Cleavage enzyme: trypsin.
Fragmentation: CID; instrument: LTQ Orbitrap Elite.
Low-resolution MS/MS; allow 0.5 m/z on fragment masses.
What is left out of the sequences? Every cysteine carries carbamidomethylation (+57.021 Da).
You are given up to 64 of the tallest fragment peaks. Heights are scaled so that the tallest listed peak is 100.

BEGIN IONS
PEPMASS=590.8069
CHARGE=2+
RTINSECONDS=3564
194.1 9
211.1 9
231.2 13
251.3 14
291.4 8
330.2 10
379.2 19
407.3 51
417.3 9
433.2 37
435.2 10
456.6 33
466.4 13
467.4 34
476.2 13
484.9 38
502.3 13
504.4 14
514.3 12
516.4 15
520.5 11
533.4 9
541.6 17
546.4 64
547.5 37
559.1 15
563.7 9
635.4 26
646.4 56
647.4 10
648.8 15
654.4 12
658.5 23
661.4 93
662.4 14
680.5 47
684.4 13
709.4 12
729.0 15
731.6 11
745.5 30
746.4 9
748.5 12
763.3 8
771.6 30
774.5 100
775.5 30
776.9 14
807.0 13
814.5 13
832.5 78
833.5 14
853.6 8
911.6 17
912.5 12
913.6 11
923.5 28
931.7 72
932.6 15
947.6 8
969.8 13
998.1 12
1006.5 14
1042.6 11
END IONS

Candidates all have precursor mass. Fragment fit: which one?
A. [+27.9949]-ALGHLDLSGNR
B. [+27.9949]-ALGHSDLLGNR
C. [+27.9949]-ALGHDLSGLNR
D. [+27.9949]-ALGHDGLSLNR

Candidate A, [+27.9949]-ALGHLDLSGNR. b and y ions with a match: 13 for A, 7 for B, 10 for C and 8 for D.

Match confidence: good
Peak annotations:
ion	m/z
y4	433.2
y5	546.4
y6	661.4
y7	774.5
y8	911.6
y8^2	456.6
y9^2	484.9
y10^2	541.6
b4	407.3
b5	520.5
b6	635.4
b7	748.5
b10	1006.5
b5-H2O	502.3
a4	379.2
y6+i	662.4
y7+i	775.5
y8+i	912.5